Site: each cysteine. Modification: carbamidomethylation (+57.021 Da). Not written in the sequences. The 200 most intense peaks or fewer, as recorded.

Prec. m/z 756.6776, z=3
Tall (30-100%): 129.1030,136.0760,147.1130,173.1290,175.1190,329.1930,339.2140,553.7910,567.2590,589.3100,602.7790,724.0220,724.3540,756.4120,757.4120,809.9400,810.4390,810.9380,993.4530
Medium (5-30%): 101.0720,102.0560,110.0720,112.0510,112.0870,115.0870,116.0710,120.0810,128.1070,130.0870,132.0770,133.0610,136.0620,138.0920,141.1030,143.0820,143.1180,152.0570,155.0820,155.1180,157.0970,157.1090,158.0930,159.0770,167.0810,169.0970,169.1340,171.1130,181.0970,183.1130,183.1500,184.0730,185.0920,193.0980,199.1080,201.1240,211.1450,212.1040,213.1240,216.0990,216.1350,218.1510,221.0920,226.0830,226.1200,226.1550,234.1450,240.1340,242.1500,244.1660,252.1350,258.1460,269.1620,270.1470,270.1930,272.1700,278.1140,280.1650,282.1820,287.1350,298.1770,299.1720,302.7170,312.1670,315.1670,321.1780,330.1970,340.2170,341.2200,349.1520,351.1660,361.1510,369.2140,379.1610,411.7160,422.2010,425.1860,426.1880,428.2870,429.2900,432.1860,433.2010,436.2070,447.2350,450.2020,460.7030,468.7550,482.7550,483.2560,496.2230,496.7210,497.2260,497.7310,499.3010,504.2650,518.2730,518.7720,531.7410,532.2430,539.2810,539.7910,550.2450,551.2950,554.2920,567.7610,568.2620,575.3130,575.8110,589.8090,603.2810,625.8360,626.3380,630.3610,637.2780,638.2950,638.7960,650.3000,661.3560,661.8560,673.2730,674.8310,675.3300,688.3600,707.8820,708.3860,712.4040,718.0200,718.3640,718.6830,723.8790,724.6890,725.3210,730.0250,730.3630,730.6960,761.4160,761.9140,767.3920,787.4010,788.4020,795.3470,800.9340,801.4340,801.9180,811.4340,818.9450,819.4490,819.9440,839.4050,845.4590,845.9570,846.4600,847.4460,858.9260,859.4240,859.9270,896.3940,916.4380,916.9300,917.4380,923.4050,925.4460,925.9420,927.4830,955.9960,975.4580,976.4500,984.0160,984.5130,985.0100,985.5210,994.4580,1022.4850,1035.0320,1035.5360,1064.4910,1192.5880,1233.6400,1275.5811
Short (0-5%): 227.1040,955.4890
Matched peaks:
  112.09 immonium R-NH3
  129.10 y1-H2O
  130.09 y1-NH3
  147.11 y1
  216.14 y2-H2O
  234.15 y2
  240.13 int AAP
  252.14 int APT-H2O
  270.15 int APT
  270.19 b2
  321.18 y3
  339.21 b3-H3PO4
  340.22 b3-H3PO4 iso1
  411.72 b7-H3PO4++
  436.21 y4
  447.24 b8-H3PO4++
  460.70 b7++
  482.76 b9-H3PO4++
  483.26 b9-H3PO4++ iso1
  496.22 b8++
  496.72 b8++ iso1
  518.27 b10-H3PO4++
  518.77 b10-H3PO4++ iso1
  531.74 b9++
  532.24 b9++ iso1
  550.25 y5
  551.30 b5-H3PO4
  553.79 b11-H3PO4++
  554.29 b11-H3PO4++ iso1
  567.26 b10++
  567.76 b10++ iso1
  568.26 b10++ iso2
  589.31 b12-H3PO4++
  589.81 b12-H3PO4++ iso1
  602.78 b11++
  603.28 b11++ iso1
  637.28 y6
  638.30 b12++
  638.80 b12++ iso1
  688.36 b14-H3PO4++
  723.88 b15-H3PO4++
  724.02 parent-H3PO4+++
  724.35 parent-H3PO4+++ iso1
  724.69 parent-H3PO4+++ iso2
  767.39 b16-H3PO4++
  795.35 y8
  896.39 y9
  925.45 b19-H3PO4++
  925.94 b19-H3PO4++ iso1
  993.45 y10
  994.46 y10 iso1
  1064.49 y11
  1275.58 b12
Peptide: RLS[+79.9663]PDRDAAAAAPTASSNDSSK
Chance of being right: 99%
Also possible: nothing close
Calculated monoisotopic mass: 2267.0179 Da | Error: -3.1 ppm | Matched intensity: 33% | From protein: cyclin-dependent kinase (prk-6, Q7SB13)

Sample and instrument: Sample: Neurospora crassa. Experimental condition: strain: FGSC 2489; genotype: wild type; medium: Vogel's salts, pre-grown on 2% sucrose; treatment: glucomannodextrins; dose: 2 mM; time: 2 minute; extract: IMAC phosphopeptide enrichment. Digestion enzyme: trypsin. For these measurements the instrument was Q Exactive.